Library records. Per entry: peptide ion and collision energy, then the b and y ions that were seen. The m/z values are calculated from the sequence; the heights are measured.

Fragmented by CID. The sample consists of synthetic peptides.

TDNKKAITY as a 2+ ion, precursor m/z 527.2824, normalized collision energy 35
182.081	17	y1
217.082	11	b2
283.129	47	y2
331.125	2	b3
362.224	4	y6++
386.222	6	b7++
396.213	7	y3
419.245	100	y7++
436.745	23	b8++
459.220	4	b4
467.250	3	y4
476.759	15	y8++
587.315	5	b5
595.345	17	y5
658.352	9	b6
723.440	9	y6
771.436	54	b7
837.483	12	y7
872.484	9	b8

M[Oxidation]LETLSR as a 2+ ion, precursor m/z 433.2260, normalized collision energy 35
175.119	6	y1
238.645	4	y4++
261.127	34	b2
262.151	19	y2
359.708	1	y6++
375.235	12	y3
390.169	27	b3
476.283	49	y4
491.217	6	b4
604.301	4	b5
605.325	100	y5
691.333	2	b6
718.409	9	y6

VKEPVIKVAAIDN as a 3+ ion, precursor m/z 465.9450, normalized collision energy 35
133.061	1	y1
228.171	2	b2
248.088	11	y2
277.171	1	b5++
333.713	2	b6++
357.213	1	b3
361.172	1	y3
365.708	4	y7++
397.760	3	b7++
422.250	8	y8++
432.209	5	y4
447.295	16	b8++
454.266	9	b4
482.813	16	b9++
518.332	17	b10++
553.334	3	b5
574.874	54	b11++
584.832	1	y11++
602.314	3	y6
632.387	100	b12++
648.880	1	y12++
666.419	3	b6
730.409	1	y7

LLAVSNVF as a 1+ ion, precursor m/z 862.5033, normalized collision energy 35
298.213	1	b3
397.281	3	b4
466.230	7	y4
484.313	3	b5
565.298	7	y5
598.356	23	b6
636.335	6	y6
697.424	100	b7
749.419	2	y7

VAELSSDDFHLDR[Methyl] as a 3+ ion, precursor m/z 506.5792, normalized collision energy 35
171.113	16	b2
189.135	2	y1
277.656	2	y4++
300.155	14	b3
351.190	10	y5++
413.239	12	b4
417.246	4	y3
466.217	7	y7++
500.271	4	b5
551.246	3	b10++
553.249	97	y9++
607.788	2	b11++
609.791	58	y10++
665.302	18	b12++
674.312	100	y11++
701.373	3	y5
702.330	2	b7
709.831	23	y12++
816.400	1	y6
817.357	2	b8

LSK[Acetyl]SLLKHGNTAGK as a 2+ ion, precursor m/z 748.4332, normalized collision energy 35
275.171	3	y3
371.229	5	b3
376.219	2	y4
458.261	5	b4
475.295	2	b8++
490.262	2	y5
503.806	2	b9++
519.806	8	y10++
547.283	21	y6
560.827	6	b10++
563.322	3	y11++
571.345	4	b5
611.351	9	b11++
646.870	10	b12++
648.375	25	y12++
675.380	13	b13++
684.429	100	b6
691.891	12	y13++
812.524	22	b7
925.521	18	y9
949.583	1	b8
1006.604	3	b9
1038.605	9	y10
1120.647	3	b10
1125.637	13	y11
1221.695	3	b11
1292.732	3	b12
1295.743	2	y12
1349.754	4	b13

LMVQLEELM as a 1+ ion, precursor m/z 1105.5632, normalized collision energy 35
472.259	3	b4
585.343	8	b5
634.312	2	y5
714.385	12	b6
762.370	5	y6
843.428	50	b7
861.439	3	y7
956.512	100	b8

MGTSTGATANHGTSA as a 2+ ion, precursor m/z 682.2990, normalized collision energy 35
290.117	9	b3
329.151	4	y7++
335.156	3	y4
377.149	1	b4
443.704	4	y10++
472.215	9	y5
478.197	11	b5
494.228	2	y11++
515.225	3	b11++
535.218	10	b6
537.744	6	y12++
543.735	6	b12++
586.258	27	y6
588.268	33	y13++
594.259	57	b13++
606.255	13	b7
616.779	11	y14++
637.775	77	b14++
657.295	36	y7
707.303	7	b8
758.343	60	y8
778.340	9	b9
829.380	24	y9
886.401	100	y10
892.383	3	b10
987.449	44	y11
1029.442	11	b11
1074.481	19	y12
1086.463	5	b12
1175.529	5	y13
1187.511	15	b13
1232.550	3	y14

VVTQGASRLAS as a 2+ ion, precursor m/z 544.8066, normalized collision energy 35
177.087	1	y2
199.144	2	b2
300.192	1	b3
400.225	14	b8++
428.250	3	b4
446.272	14	y4
456.767	24	b9++
485.272	2	b5
492.285	100	b10++
533.304	2	y5
556.309	1	b6
604.341	2	y6
643.341	2	b7
661.363	7	y7
789.421	2	y8
799.442	6	b8
890.469	6	y9
912.526	9	b9
983.563	1	b10

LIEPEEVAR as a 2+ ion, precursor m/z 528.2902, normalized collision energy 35
175.119	2	y1
227.175	33	b2
246.156	9	y2
302.158	2	y5++
345.224	5	y3
350.685	4	y6++
356.218	29	b3
415.206	15	y7++
453.271	3	b4
471.748	5	y8++
474.267	4	y4
603.310	3	y5
700.362	100	y6
711.356	1	b6
810.424	2	b7
829.405	74	y7
942.489	1	y8